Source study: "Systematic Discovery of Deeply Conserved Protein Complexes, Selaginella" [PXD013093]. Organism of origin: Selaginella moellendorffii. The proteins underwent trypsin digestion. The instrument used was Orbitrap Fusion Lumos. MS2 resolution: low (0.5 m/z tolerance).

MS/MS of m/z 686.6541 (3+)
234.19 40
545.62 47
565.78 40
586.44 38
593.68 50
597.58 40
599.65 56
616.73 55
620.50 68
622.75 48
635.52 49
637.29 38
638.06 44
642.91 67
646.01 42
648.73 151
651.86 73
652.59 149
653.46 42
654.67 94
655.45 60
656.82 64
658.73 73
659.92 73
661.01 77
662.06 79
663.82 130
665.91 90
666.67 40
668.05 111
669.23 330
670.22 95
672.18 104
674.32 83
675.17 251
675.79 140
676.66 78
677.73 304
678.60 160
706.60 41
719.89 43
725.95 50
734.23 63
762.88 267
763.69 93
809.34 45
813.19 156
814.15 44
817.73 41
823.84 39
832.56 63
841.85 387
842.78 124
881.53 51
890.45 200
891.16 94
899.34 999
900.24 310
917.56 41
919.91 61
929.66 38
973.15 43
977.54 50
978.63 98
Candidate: NFDGTGGNNHALEHYANVK 95%
PTMs: none
Chemical formula: C88H128N28O30
Mass error: +2.6 ppm
Cleavages seen: 3 of 18
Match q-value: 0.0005
Neutral mass: 2056.940 Da
Peak annotations: a2 234.19, y11++ or y18+++ 648.73, y15++ 813.19, y16++ 841.85, y17++ 899.34